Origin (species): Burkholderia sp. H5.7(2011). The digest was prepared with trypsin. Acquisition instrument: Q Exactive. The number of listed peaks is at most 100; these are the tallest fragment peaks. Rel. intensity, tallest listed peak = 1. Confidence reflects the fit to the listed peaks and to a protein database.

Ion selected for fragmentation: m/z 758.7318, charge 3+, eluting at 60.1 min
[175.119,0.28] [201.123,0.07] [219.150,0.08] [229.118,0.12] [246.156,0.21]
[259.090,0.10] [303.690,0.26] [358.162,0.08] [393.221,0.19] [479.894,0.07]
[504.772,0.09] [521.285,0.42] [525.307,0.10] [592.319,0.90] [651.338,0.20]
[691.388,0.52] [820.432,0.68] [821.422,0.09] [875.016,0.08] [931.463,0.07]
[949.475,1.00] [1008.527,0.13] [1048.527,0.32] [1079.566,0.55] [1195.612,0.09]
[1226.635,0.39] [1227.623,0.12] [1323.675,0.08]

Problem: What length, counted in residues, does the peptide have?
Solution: Peptide length = 22 residues.

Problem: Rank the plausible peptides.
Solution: LGVSPAPTDLGAFVEEVAQFAR
Estimated probability: 99%

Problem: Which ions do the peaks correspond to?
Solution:
175.12	y1
201.12	internal DL-CO
229.12	internal DL
246.16	y2
358.16	internal VEE
393.22	y3
521.29	y4
525.31	b6
592.32	y5
691.39	y6
820.43	y7
931.46	y8-H2O
949.48	y8
1008.53	b11
1048.53	y9
1079.57	b12
1195.61	y10
1226.64	b13
1323.68	y12

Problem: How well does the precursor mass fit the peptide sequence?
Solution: The deviation from the calculated m/z of 758.7303 is +1.9 ppm.

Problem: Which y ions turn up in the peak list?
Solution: y1, y2, y3, y4, y5, y6, y7, y8, y9, y10 and y12.